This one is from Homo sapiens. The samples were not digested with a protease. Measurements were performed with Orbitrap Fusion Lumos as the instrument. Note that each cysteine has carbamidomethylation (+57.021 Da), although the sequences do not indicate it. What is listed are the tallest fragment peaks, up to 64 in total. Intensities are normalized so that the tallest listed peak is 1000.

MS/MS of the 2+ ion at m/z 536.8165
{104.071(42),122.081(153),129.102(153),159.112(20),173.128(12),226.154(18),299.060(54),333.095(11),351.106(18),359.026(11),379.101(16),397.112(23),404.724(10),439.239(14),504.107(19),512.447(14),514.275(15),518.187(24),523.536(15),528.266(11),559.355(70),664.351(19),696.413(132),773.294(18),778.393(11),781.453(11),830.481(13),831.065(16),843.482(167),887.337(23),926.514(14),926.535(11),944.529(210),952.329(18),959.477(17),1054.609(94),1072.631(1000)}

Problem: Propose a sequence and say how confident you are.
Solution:
1. KTFHGLLTR (99%)

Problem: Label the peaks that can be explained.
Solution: 559.355 y5, 696.413 y6, 843.482 y7, 944.529 y8, 514.275 b4, 926.514 y8-H2O

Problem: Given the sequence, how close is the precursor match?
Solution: The deviation from the calculated m/z of 536.8167 is -0.4 ppm.

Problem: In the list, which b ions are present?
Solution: b4.